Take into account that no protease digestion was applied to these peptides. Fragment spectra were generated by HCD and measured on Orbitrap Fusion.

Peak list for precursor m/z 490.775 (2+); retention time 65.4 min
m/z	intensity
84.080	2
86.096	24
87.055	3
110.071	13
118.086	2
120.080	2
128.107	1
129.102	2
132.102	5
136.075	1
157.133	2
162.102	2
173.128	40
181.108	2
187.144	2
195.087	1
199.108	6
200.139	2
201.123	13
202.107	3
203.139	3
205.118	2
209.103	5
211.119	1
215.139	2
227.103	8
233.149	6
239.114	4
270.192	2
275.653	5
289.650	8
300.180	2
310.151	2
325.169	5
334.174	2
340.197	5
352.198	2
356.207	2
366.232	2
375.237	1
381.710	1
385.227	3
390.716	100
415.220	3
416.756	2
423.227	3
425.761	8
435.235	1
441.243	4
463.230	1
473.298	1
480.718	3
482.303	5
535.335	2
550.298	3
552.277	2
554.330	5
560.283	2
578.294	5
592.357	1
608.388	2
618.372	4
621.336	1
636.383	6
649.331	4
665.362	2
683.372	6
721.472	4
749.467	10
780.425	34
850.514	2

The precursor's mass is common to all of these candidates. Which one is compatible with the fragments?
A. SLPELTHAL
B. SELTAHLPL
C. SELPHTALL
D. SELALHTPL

Selected: A, SLPELTHAL.

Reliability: 99%
Interpreted peaks:
L/I immonium	86.096
H immonium	110.071
y1	132.102
a2	173.128
internal-HA-CO	181.108
internal-LT-CO	187.144
internal-PE-CO	199.108
b2	201.123
y2	203.139
internal-HA	209.103
internal-TH-CO	211.119
internal-LT	215.139
internal-PE	227.103
internal-TH	239.114
internal-THA	310.151
y3	340.197
internal-LTH	352.198
y7-H2O++	381.710
y7++	390.716
y4	441.243
y5	554.330
internal-PELTH	578.294
internal-PELTHA	649.331
y6-H2O	665.362
y6	683.372
y7	780.425
Likely also present: RLPPATLTL (2+), giving y2 233.149, b2 270.192, b5 535.335, b6 636.383, b7 749.467, b8 850.514